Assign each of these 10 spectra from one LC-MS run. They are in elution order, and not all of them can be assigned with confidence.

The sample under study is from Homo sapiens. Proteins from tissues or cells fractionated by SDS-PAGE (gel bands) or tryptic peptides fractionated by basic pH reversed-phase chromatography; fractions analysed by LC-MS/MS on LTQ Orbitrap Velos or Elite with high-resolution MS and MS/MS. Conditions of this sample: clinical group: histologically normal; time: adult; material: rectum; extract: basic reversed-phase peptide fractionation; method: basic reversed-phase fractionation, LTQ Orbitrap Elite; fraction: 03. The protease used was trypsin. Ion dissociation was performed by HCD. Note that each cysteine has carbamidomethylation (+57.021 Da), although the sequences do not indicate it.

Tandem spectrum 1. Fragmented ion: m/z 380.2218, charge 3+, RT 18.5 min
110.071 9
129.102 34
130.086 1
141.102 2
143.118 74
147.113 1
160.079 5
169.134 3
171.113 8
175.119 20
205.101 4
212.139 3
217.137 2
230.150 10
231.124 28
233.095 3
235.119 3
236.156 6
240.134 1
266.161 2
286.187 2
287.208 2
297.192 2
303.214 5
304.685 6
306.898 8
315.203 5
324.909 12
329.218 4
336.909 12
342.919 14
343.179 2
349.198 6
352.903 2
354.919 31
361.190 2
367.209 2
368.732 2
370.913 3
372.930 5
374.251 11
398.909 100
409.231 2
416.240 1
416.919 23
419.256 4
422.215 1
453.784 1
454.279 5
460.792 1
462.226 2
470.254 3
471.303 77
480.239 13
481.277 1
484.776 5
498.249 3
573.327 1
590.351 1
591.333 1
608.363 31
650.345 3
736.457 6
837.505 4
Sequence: GLMTKHPAKR (prob. 99%)
Elemental formula: C49H87N17O12S
Source protein: Protein kinase C alpha type (PRKCA, P17252)
Neutral mass: 1137.644 Da
Order not fixed by the main ion series: G1-L2
Fragment ions: 175.119 (y1), 303.214 (y2), 374.251 (y3), 471.303 (y4), 236.156 (y4++), 608.363 (y5), 304.685 (y5++), 736.457 (y6), 368.732 (y6++), 837.505 (y7), 419.256 (y7++), 484.776 (y8++), 171.113 (b2), 286.187 (y2-NH3), 454.279 (y4-NH3), 591.333 (y5-NH3), 650.345 (b6-H2O), 143.118 (a2), 205.101 (internal MT-CO), 212.139 (internal TK-H2O), 230.150 (internal TK), 233.095 (internal MT), 235.119 (internal HP), 266.161 (internal KH), 297.192 (internal PAK), 343.179 (internal MTK-H2O), 349.198 (internal TKH-H2O), 361.190 (internal MTK), 367.209 (internal TKH), 498.249 (internal MTKH), 110.071 (Imm-H)

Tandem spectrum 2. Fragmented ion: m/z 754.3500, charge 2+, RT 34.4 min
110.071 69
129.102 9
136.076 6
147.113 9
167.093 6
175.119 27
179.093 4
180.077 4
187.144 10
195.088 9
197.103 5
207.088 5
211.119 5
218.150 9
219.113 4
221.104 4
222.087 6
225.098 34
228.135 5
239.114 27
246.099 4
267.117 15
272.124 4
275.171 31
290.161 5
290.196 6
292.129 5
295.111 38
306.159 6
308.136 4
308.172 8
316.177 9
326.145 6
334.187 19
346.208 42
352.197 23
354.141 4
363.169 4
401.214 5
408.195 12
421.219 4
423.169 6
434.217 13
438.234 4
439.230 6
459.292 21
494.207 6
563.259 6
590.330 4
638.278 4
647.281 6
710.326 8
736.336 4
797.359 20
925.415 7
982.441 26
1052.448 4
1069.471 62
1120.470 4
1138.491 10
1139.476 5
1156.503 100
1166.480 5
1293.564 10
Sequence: ITHSSGQSFEQMR (prob. 99%)
Elemental formula: C62H98N20O22S
Source protein: Calpain-9 (CAPN9, O14815)
Neutral mass: 1506.685 Da
Order not fixed by the main ion series: I1-T2
Fragment ions: 175.119 (y1), 306.159 (y2), 434.217 (y3), 563.259 (y4), 710.326 (y5), 797.359 (y6), 925.415 (y7), 982.441 (y8), 1069.471 (y9), 1156.503 (y10), 1293.564 (y11), 647.281 (y11++), 352.197 (b3), 439.230 (b4), 1052.448 (y9-NH3), 1138.491 (y10-H2O), 1139.476 (y10-NH3), 638.278 (y11-H2O++), 334.187 (b3-H2O), 421.219 (b4-H2O), 187.144 (a2), 197.103 (internal HS-CO), 207.088 (internal HS-H2O), 211.119 (internal TH-CO), 221.104 (internal TH-H2O), 225.098 (internal HS), 239.114 (internal TH), 308.136 (internal THS-H2O), 326.145 (internal THS), 110.071 (Imm-H)

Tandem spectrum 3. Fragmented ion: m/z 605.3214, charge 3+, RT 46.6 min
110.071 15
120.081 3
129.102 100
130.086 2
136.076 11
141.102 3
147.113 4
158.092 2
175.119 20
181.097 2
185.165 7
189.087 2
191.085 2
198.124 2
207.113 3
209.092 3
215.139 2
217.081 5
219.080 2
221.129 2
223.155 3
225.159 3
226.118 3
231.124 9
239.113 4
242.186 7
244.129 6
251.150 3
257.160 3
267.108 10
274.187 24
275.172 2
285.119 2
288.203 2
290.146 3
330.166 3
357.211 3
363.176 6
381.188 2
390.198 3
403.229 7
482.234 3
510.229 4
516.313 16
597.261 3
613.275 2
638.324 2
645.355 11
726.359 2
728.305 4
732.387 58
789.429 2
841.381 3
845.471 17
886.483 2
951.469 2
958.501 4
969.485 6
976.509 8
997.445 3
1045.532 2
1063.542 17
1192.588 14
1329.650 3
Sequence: LKN[Deamidated]KHESMISELEVR (prob. 98%)
Elemental formula: C77H132N22O26S
Source protein: Myosin-11 (MYH11, P35749)
Neutral mass: 1812.942 Da
Order not fixed by the main ion series: L1-K2
Fragment ions: 175.119 (y1), 274.187 (y2), 403.229 (y3), 516.313 (y4), 645.355 (y5), 732.387 (y6), 845.471 (y7), 976.509 (y8), 1063.542 (y9), 1192.588 (y10), 1329.650 (y11), 242.186 (b2), 357.211 (b3), 969.485 (b8), 158.092 (y1-NH3), 257.160 (y2-NH3), 958.501 (y8-H2O), 1045.532 (y9-H2O), 225.159 (b2-NH3), 951.469 (b8-H2O), 189.087 (internal ES-CO), 191.085 (internal SM-CO), 217.081 (internal ES), 219.080 (internal SM), 239.113 (internal HE-CO), 244.129 (internal KN[Deamidated]), 267.108 (internal HE), 330.166 (internal ISE), 381.188 (internal N[Deamidated]KH), 482.234 (internal KHES), 510.229 (internal N[Deamidated]KHE), 110.071 (Imm-H)

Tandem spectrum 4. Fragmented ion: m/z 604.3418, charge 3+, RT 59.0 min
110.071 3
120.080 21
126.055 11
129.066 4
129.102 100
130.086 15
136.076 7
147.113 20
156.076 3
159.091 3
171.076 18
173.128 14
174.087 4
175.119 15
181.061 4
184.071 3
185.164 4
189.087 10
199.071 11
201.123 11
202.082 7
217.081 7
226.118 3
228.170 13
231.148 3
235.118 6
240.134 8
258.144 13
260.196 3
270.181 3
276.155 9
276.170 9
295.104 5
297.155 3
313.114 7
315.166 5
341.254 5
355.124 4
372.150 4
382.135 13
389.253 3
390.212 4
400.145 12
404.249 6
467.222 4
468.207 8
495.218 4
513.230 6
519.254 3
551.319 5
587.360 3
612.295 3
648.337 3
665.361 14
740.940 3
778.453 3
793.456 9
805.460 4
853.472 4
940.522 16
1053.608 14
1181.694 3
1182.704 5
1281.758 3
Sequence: ESNSIVKIFKNFKEK (prob. 99%)
Elemental formula: C83H135N21O24
Source protein: Coatomer subunit beta' (COPB2, P35606)
Neutral mass: 1810.004 Da
Order not fixed by the main ion series: E1-S2, S4-V6
Fragment ions: 147.113 (y1), 276.155 (y2), 404.249 (y3), 551.319 (y4), 665.361 (y5), 793.456 (y6), 940.522 (y7), 1053.608 (y8), 1181.694 (y9), 740.940 (y12++), 217.081 (b2), 129.102 (y1-H2O), 130.086 (y1-NH3), 258.144 (y2-H2O), 648.337 (y5-NH3), 199.071 (b2-H2O), 313.114 (b3-H2O), 400.145 (b4-H2O), 513.230 (b5-H2O), 612.295 (b6-H2O), 853.472 (b8-H2O), 189.087 (a2), 297.155 (internal NSI-H2O), 315.166 (internal NSI), 341.254 (internal IVK), 389.253 (internal KIF), 390.212 (internal FKN), 519.254 (internal NFKE), 120.080 (Imm-F), 1182.704 (y9 isotope)

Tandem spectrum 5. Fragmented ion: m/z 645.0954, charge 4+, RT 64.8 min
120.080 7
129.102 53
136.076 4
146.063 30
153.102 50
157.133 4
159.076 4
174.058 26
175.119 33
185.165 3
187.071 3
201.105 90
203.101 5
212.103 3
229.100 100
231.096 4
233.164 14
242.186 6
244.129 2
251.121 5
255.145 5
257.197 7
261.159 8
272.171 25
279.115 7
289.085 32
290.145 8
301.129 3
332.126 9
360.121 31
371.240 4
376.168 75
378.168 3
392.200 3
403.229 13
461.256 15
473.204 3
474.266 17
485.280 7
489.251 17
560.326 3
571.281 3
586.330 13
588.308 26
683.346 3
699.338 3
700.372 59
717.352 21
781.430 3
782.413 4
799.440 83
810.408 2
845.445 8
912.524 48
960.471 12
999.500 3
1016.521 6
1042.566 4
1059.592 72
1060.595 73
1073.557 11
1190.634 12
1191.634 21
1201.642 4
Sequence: [Acetyl]-MDAIKKKMQM[Oxidation]LKLDKENAIDR (prob. 55%); [Acetyl]-MDAIKKKM[Oxidation]QMLKLDKENAIDR (prob. 40%)
The site of the modification is ambiguous.
Neutral mass: 2576.352 Da
Fragment ions, taking the likeliest candidate: 175.119 (y1), 290.145 (y2), 403.229 (y3), 474.266 (y4), 588.308 (y5), 717.352 (y6), 845.445 (y7), 960.471 (y8), 1073.557 (y9), 1201.642 (y10), 174.058 (b1), 289.085 (b2), 360.121 (b3), 473.204 (b4), 571.281 (y5-NH3), 699.338 (y6-H2O), 146.063 (a1), 332.126 (a3)

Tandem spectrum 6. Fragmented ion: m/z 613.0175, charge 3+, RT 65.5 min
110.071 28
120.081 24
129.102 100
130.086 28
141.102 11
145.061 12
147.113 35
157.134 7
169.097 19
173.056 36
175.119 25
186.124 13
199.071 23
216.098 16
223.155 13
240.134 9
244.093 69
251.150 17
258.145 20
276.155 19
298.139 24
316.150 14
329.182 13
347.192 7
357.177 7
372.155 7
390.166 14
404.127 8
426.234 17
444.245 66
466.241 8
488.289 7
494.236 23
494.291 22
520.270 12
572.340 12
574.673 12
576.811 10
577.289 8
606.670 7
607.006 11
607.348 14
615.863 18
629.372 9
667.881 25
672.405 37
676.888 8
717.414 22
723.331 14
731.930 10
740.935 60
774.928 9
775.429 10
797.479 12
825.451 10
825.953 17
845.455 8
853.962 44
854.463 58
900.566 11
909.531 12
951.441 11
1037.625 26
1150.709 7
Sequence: N[Deamidated]GAIHIFREIIKPAEK (prob. 99%)
Elemental formula: C84H137N23O23
Source protein: Periostin (POSTN, Q15063)
Neutral mass: 1836.031 Da
Order not fixed by the main ion series: F7-E9
Fragment ions: 147.113 (y1), 276.155 (y2), 347.192 (y3), 444.245 (y4), 572.340 (y5), 615.863 (y10++), 672.405 (y11++), 740.935 (y12++), 797.479 (y13++), 574.673 (y15+++), 173.056 (b2), 244.093 (b3), 357.177 (b4), 494.236 (b5), 520.270 (b9++), 576.811 (b10++), 129.102 (y1-H2O), 130.086 (y1-NH3), 258.145 (y2-H2O), 329.182 (y3-H2O), 426.234 (y4-H2O), 909.531 (y8-H2O), 731.930 (y12-H2O++), 145.061 (a2), 216.098 (a3), 466.241 (a5), 607.006 (parent-H2O+++), 141.102 (internal PA-CO), 169.097 (internal PA), 223.155 (internal IH-CO), 251.150 (internal IH), 298.139 (internal PAE), 110.071 (Imm-H), 120.081 (Imm-F)

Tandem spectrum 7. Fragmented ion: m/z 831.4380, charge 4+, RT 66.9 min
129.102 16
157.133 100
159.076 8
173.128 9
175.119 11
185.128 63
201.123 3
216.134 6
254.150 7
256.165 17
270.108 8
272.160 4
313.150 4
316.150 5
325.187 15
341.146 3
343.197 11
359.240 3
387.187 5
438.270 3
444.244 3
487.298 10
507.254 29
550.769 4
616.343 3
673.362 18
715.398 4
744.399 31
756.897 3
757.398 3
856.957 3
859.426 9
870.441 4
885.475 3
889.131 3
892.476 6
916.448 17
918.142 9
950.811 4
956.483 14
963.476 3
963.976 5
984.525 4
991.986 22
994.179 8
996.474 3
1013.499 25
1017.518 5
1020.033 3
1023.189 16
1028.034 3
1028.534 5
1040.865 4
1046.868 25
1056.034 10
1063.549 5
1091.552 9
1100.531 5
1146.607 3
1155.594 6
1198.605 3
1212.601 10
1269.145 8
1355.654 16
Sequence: ALASIDSKLNQAKGWLRDPSASPGDAGEQAIR (prob. 99%)
Elemental formula: C142H232N44O48
Source protein: Vinculin (VCL, P18206)
Neutral mass: 3321.723 Da
Order not fixed by the main ion series: A1-L2, N10-Q11, L16-D18, P19-A21, A30-I31
Fragment ions: 175.119 (y1), 359.240 (y3), 487.298 (y4), 616.343 (y5), 673.362 (y6), 744.399 (y7), 859.426 (y8), 916.448 (y9), 1013.499 (y10), 507.254 (y10++), 1100.531 (y11), 550.769 (y11++), 1355.654 (y14), 870.441 (y17++), 963.476 (y18++), 991.986 (y19++), 1056.034 (y20++), 1091.552 (y21++), 1212.601 (y23++), 1269.145 (y24++), 889.131 (y25+++), 918.142 (y26+++), 956.483 (y27+++), 994.179 (y28+++), 1023.189 (y29+++), 1046.868 (y30+++), 185.128 (b2), 256.165 (b3), 343.197 (b4), 996.474 (y10-NH3), 325.187 (b4-H2O), 438.270 (b5-H2O), 1146.607 (b22-H2O++), 157.133 (a2), 159.076 (internal AS), 173.128 (internal SI-CO), 201.123 (internal SI), 216.134 (internal SK), 254.150 (internal LAS-H2O), 270.108 (internal PGD), 272.160 (internal LAS), 313.150 (internal ASPG), 316.150 (internal SID), 341.146 (internal PGDA), 387.187 (internal ASID), 444.244 (internal IDSK), 963.976 (y18++ isotope)

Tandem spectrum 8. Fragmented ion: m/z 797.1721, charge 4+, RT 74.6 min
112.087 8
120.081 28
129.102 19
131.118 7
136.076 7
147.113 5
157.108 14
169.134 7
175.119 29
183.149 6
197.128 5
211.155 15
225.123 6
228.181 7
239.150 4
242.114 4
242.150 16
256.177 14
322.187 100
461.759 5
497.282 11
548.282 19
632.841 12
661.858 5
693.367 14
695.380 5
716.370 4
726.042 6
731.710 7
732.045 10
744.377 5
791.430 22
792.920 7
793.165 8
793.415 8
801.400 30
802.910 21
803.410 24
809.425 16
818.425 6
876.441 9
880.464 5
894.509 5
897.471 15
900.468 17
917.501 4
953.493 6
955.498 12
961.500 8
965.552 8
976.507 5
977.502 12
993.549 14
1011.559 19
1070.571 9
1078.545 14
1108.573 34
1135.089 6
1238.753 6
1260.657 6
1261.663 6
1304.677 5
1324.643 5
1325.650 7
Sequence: RVPGSPTNLAN[Deamidated]RQPDFISFGLVGGRPEFR (prob. 99%)
Elemental formula: C142H221N43O41
Source protein: Basement membrane-specific heparan sulfate proteoglycan core protein (HSPG2, P98160)
Neutral mass: 3184.659 Da
Order not fixed by the main ion series: R1-V2, P3-S5, P6-T7, P14-D15, I17-S18, F19-G20, G23-R25, P26-E27
Fragment ions: 175.119 (y1), 322.187 (y2), 548.282 (y4), 818.425 (y7), 917.501 (y8), 791.430 (y14++), 897.471 (y16++), 961.500 (y17++), 693.367 (y18+++), 731.710 (y19+++), 977.502 (y27+++), 256.177 (b2), 497.282 (b5), 695.380 (b7), 809.425 (b8), 461.759 (b9++), 993.549 (b10), 1108.573 (b11), 632.841 (b12++), 802.910 (b15++), 876.441 (b16++), 976.507 (b18++), 1078.545 (b20++), 1135.089 (b21++), 955.498 (b27+++), 157.108 (y1-H2O), 744.377 (y6-NH3), 801.400 (y7-NH3), 900.468 (y8-NH3), 1070.571 (y10-NH3), 1304.677 (y12-NH3), 239.150 (b2-NH3), 120.081 (b2-NH3++), 228.181 (a2), 965.552 (a10), 792.920 (parent-NH3++++), 169.134 (internal VP-CO), 197.128 (internal VP), 242.114 (internal PGS), 112.087 (Imm-R-NH3), 732.045 (y19+++ isotope), 793.165 (parent-NH3++++ isotope), 793.415 (parent-NH3++++ 2nd isotope), 803.410 (b15++ isotope)

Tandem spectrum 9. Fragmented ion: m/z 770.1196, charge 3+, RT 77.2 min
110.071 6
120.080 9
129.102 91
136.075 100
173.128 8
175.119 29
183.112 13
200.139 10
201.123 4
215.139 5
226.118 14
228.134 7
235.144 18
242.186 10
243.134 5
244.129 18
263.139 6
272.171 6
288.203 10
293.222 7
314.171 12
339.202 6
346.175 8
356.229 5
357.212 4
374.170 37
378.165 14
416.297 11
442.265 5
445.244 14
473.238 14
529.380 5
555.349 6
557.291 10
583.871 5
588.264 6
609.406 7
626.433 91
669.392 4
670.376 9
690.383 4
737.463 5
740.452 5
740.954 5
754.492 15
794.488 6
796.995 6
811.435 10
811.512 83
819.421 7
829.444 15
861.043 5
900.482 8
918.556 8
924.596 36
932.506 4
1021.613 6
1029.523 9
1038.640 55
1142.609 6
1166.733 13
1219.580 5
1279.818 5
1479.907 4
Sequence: [Gln->pyro-Glu]-QVYVDKLAELKNLGQPIKIR (prob. 99%)
Elemental formula: C106H178N28O29
Source protein: Heat shock 70 kDa protein 4 (HSPA4, P34932)
Neutral mass: 2307.337 Da
Order not fixed by the main ion series: Q1-Y3
Fragment ions: 175.119 (y1), 288.203 (y2), 416.297 (y3), 529.380 (y4), 626.433 (y5), 754.492 (y6), 811.512 (y7), 924.596 (y8), 1038.640 (y9), 1166.733 (y10), 583.871 (y10++), 1279.818 (y11), 1479.907 (y13), 740.452 (y13++), 796.995 (y14++), 861.043 (y15++), 918.556 (y16++), 374.170 (b3), 473.238 (b4), 588.264 (b5), 829.444 (b7), 900.482 (b8), 1029.523 (b9), 1142.609 (b10), 200.139 (y3-NH3++), 609.406 (y5-NH3), 737.463 (y6-NH3), 794.488 (y7-NH3), 1021.613 (y9-NH3), 811.435 (b7-H2O), 183.112 (a2), 346.175 (a3), 445.244 (a4), 215.139 (internal EL-CO), 226.118 (internal QP), 228.134 (internal NL), 235.144 (internal VY-CO), 242.186 (internal KL), 243.134 (internal EL), 244.129 (internal DK), 263.139 (internal VY), 314.171 (internal LAE), 339.202 (internal QPI), 356.229 (internal LKN), 357.212 (internal DKL), 378.165 (internal YVD), 442.265 (internal KLAE), 136.075 (Imm-Y), 740.954 (y13++ isotope)

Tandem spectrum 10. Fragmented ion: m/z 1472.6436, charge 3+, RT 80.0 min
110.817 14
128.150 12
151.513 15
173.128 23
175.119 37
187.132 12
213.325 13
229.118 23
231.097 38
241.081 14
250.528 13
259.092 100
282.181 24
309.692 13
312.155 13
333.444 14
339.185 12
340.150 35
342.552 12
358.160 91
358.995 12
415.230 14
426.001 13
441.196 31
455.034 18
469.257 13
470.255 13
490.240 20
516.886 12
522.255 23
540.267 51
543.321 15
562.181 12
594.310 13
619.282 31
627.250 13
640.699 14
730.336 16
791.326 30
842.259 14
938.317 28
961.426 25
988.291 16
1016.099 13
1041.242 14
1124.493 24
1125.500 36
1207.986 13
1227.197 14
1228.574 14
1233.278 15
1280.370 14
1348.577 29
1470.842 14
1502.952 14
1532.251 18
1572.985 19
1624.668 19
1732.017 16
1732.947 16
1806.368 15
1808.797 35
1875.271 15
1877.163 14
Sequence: EEVVTVGN[Deamidated]SVNEGLNQPTDDSCFDPYTVSHYAVGDEWER (prob. 25%); EEVVTVGNSVNEGLN[Deamidated]QPTDDSCFDPYTVSHYAVGDEWER (prob. 25%); EEVVTVGNSVN[Deamidated]EGLNQPTDDSCFDPYTVSHYAVGDEWER (prob. 20%); EEVVTVGNSVNEGLNQ[Deamidated]PTDDSCFDPYTVSHYAVGDEWER (prob. 10%)
The site of the modification is ambiguous.
Source protein: Fibronectin (FN1, P02751)
Neutral mass: 4414.909 Da
Fragment ions, taking the likeliest candidate: 175.119 (y1), 490.240 (y3), 619.282 (y4), 791.326 (y6), 961.426 (y8), 1124.493 (y9), 1348.577 (y11), 1808.797 (y15), 259.092 (b2), 358.160 (b3), 1207.986 (y20-H2O++), 241.081 (b2-H2O), 340.150 (b3-H2O), 540.267 (b5-H2O), 231.097 (a2), 229.118 (internal EV)